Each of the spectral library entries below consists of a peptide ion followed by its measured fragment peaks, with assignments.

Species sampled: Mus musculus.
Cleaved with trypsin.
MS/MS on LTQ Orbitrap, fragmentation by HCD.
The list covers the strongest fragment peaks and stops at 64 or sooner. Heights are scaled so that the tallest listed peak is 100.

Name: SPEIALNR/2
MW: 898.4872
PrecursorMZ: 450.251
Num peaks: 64
116.070 2
136.075 6
146.063 3
157.071 3
157.097 54 a2
157.134 8 internal IA-CO
158.091 6 y1-NH3
167.081 4 b2-H2O
171.112 2
174.057 3
175.119 40 y1
181.096 4
185.092 42 b2
185.128 12 internal IA
193.141 5
197.128 6
199.108 30 internal PE-CO
212.102 3
215.139 8 internal EI-CO
227.102 35 internal PE
228.133 4 internal LN
238.081 3
243.133 3 internal EI
250.118 3
255.109 10
268.166 3
272.136 27 y2-NH3
286.139 3 a3
289.161 13 y2
296.123 13 b3-H2O
296.161 3 internal EIA-H2O
314.135 29 b3
314.172 6 internal EIA
317.176 2
335.149 6
340.186 7 internal PEI
342.232 3
364.249 3
365.252 10
368.195 7
385.220 12 y3-NH3
397.729 3 y7-H2O++
399.223 3
402.246 26 y3
406.735 6 y7++
413.267 5
432.286 12
433.279 3
439.230 4
456.253 9 y4-NH3
473.284 87 y4
526.351 3
545.343 4
569.342 8 y5-NH3
586.367 100 y5
589.334 3
597.391 2
697.401 20 y6-H2O
698.391 7
702.414 4
715.410 93 y6
725.396 3
803.462 4
812.462 5 y7
Reliability: 99%

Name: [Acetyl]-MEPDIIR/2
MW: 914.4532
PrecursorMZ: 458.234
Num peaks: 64
116.070 3
133.085 2
146.064 37 a1
146.077 2
147.065 2 a1 M+1
156.113 2
157.108 2 y1-H2O
158.093 7 y1-NH3
172.107 2
174.059 22 b1
175.119 50 y1
178.199 2
181.097 8
185.094 5 internal PD-CO
187.107 2
199.108 4 internal EP-CO
199.180 3 internal II-CO
201.123 12 internal DI-CO
202.123 2
209.092 13 internal EP-H2O
213.087 21 internal PD
215.113 3
215.139 1
227.102 9 internal EP
227.175 3 internal II
229.118 2 internal DI
232.114 1
232.141 32
246.156 1
255.097 1
255.145 4
271.177 14 y2-NH3
284.124 2
288.204 31 y2
298.178 3
301.151 3
302.202 1
307.187 16 y5++
324.120 8
326.173 17 internal PDI
343.212 4
344.158 1
361.182 1
373.232 3
384.261 3 y3-NH3
398.208 2
401.288 64 y3
409.209 10
411.260 3
422.215 2
423.198 2
439.255 3 internal PDII
440.223 6
441.210 9
498.302 2 y4-H2O
499.286 5 y4-NH3
516.315 59 y4
526.298 1
596.341 7 y5-NH3
613.367 100 y5
628.212 2
629.203 2
724.401 11 y6-H2O
742.412 15 y6
Reliability: 99%

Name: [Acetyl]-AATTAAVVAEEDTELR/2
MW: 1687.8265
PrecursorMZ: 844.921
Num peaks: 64
116.140 5
131.114 10
136.076 22
145.097 6 internal AT-CO
155.081 10 internal AT-H2O
158.092 6 y1-NH3
173.091 6 internal AT
175.119 50 y1
178.198 7
185.092 35 b2
197.128 7
201.087 6 internal AE
238.118 9
244.128 5 internal TAA
256.130 7
268.128 16 b3-H2O
271.176 6 y2-NH3
272.171 8
286.140 16 b3
288.204 40 y2
325.148 10
351.166 63
358.204 7
369.177 55 b4-H2O
387.186 14 b4
417.245 7 y3
421.748 17
422.201 7
440.214 100 b5-H2O
453.281 6
457.268 23
458.223 41 b5
470.310 20
471.300 13
493.243 6
511.252 7 b6-H2O
518.295 38 y4
522.789 12
524.249 14
529.262 41 b6
569.379 18
599.351 6
628.330 10 b7
633.318 14 y5
684.405 8
728.395 12
762.367 17 y6
771.455 15
815.438 6
842.494 15
891.409 21 y7
912.495 12
913.526 43
962.442 49 y8
969.522 16
1040.545 9
1044.554 9
1061.513 51 y9
1160.583 31 y10
1231.609 23 y11
1232.627 24
1302.658 12 y12
1303.666 12 y12 M+1
1460.724 6
Reliability: 99%

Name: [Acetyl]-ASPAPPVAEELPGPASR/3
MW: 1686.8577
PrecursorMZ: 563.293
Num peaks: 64
133.086 3
141.102 2 internal PA-CO
155.069 2
155.082 3 internal PG
169.097 5 internal PA
173.132 3
175.119 8 y1
196.097 5
201.087 8 b2
213.124 7
215.623 3 y4++
241.081 3 internal EE-H2O
252.134 4 internal PGP
256.129 3 internal SPA
259.093 4 internal EE
266.185 4
272.166 2
280.129 6 b3-H2O
292.661 19 y6++
294.181 13 internal PPV
298.140 4 b3
323.170 4 internal PGPA
333.187 2 y3
351.165 2 b4-H2O
365.218 12 internal APPV
369.174 3 b4
413.214 2 y4-NH3
430.241 12 y4
437.784 3
442.269 2
462.272 5 internal PAPPV
487.263 19 y5
494.260 10 internal PPVAE
524.280 2
527.324 10
533.310 6 internal PAPPVA
535.289 9
545.335 32
549.300 3
551.005 3
551.353 3
555.358 2
557.022 2
557.684 2
566.304 3 y6-H2O
567.290 7 y6-NH3
584.315 100 y6
595.309 5
620.340 3
623.304 22 internal PPVAEE
644.337 3 b7-H2O
660.352 9 y13++
662.351 9 b7
697.402 7 y7
708.398 3
736.387 5
749.384 3
791.396 8
826.444 5 y8
878.426 5
955.487 4 y9
1026.517 5 y10
1125.590 2 y11
1222.641 5 y12
Reliability: 99%